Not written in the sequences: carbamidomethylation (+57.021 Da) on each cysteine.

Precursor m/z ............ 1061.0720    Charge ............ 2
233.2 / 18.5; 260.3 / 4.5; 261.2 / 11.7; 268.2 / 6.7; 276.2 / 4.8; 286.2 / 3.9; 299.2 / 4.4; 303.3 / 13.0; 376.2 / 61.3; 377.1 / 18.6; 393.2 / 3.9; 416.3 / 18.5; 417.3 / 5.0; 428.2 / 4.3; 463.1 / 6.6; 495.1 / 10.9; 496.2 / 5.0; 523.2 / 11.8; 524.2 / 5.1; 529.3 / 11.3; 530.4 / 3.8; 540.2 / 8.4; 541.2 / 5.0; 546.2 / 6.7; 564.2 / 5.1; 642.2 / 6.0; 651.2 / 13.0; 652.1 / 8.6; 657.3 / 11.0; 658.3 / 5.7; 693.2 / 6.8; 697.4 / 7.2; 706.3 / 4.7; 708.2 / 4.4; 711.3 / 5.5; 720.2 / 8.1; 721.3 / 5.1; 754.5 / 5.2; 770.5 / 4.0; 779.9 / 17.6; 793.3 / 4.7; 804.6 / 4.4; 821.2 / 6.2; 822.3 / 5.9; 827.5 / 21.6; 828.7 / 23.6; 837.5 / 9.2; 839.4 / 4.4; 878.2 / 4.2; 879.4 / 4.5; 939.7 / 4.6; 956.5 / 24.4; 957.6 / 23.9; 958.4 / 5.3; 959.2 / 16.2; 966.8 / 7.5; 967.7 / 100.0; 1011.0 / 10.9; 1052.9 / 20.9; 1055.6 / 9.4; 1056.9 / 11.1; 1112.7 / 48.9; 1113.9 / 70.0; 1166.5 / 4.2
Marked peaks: 268.2 (b3-H2O) | 303.3 (y2) | 416.3 (y3) | 417.3 (y3 13C) | 529.3 (y4) | 530.4 (y4 13C) | 546.2 (b5-H2O) | 564.2 (b5) | 657.3 (y5) | 658.3 (y5 13C) | 693.2 (b6-H2O) | 711.3 (b6) | 770.5 (y6) | 821.2 (b7-H2O) | 827.5 (y7) | 837.5 (y15++) | 839.4 (b7) | 878.2 (b8-H2O) | 879.4 (b8-NH3) | 956.5 (y8) | 1011.0 (y18++) | 1055.6 (y9) | 1112.7 (y10)
Matches:
* TSPYDFQGLGVEGLQILKR	very high, 99%
Theoretical neutral mass: 2120.1266 Da | Bond coverage: 14 of 18 | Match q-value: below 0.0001 | Observed mass: 2120.129 Da

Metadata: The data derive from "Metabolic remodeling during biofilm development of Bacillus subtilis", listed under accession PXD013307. Source organism: Bacillus subtilis subsp. subtilis NCIB 3610 = ATCC 6051 = DSM 10. Experimental condition: strain: NCIB 3610; material: pellicle biofilm cells; time: 28 h. The protease here was trypsin. The fragments were produced by HCD. Low-resolution MS/MS; allow 0.5 m/z on fragment masses.